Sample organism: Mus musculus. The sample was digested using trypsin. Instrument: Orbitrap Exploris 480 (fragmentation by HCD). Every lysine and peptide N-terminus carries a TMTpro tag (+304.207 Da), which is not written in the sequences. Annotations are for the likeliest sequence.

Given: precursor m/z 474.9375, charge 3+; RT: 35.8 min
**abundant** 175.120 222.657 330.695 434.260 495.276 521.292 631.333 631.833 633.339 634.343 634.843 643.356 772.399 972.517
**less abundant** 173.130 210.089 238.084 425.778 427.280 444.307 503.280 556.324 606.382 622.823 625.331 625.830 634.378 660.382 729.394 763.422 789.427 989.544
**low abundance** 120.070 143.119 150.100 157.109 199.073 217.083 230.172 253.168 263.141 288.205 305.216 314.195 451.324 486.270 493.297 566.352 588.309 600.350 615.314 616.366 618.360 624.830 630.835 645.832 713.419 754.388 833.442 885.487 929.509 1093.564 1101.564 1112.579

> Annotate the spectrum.
157.109 [y1-H2O] | 175.120 [y1] | 199.073 [int. ES-H2O] | 217.083 [int. ES] | 222.657 [y3(2+)] | 305.216 [intact tag] | 314.195 [y2-NH3] | 330.695 [y5(2+)] | 427.280 [y3-NH3] | 434.260 [b1] | 444.307 [y3] | 486.270 [y8-H2O(2+)] | 493.297 [a2] | 495.276 [y8(2+)] | 503.280 [b2-H2O] | 521.292 [b2] | 556.324 [y4-NH3] | 606.382 [a3] | 616.366 [b3-H2O] | 634.378 [b3] | 643.356 [y5-NH3] | 660.382 [y5] | 763.422 [b4] | 772.399 [y6-NH3] | 789.427 [y6] | 885.487 [y7-NH3] | 972.517 [y8-NH3] | 989.544 [y8]

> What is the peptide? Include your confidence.
ESIESEIRR, probability 0.99

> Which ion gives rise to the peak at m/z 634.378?
Peak m/z 634.378 -> b3: the first 3 residues (ESI), charge 1+.